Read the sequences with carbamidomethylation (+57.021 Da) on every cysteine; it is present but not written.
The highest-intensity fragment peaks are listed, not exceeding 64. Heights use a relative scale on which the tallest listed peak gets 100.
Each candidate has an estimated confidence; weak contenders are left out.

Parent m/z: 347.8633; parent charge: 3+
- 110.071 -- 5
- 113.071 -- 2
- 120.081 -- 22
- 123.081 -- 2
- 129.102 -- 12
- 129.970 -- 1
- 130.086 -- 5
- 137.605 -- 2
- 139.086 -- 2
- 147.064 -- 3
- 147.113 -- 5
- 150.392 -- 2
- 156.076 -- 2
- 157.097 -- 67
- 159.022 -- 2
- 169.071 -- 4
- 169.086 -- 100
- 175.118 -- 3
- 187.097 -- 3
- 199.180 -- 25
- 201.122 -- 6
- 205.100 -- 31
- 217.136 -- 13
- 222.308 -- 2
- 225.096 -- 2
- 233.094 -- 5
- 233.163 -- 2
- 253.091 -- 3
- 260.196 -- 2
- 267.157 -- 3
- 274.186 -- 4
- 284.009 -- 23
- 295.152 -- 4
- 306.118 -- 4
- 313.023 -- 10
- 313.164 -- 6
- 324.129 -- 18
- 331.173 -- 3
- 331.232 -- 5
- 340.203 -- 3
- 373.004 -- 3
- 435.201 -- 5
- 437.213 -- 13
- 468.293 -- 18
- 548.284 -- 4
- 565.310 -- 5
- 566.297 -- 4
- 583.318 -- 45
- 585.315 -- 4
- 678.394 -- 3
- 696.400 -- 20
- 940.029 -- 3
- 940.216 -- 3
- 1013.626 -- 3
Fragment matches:
147.113,y1 +K
260.196,y2 +L
331.232,y3 +A
468.293,y4 +H
583.318,y5 +N(deam)
696.400,y6 +I
233.094,b2 +TM
129.102,y1-18
130.086,y1-17
566.297,y5-17
205.100,a2
324.129,int. N(deam)HA
437.213,int. IN(deam)HA
110.071,imm. H
Assignment: TMLIN(deam)HALK - 99%
Modifications: deamidation on N5
Chemical formula: C46H80N12O13S
Calculated mass: 1040.5689 Da
Mass error: -0.7 ppm
Explained intensity: 34%
Bonds covered: 7 of 8
Protein match: Origin recognition complex subunit 4 (ORC4, O43929)
Location: 74-82
Observed mass: 1040.568 Da

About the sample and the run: The sample comes from Homo sapiens. Proteins were proteolysed with trypsin. Fragment ions were generated by HCD.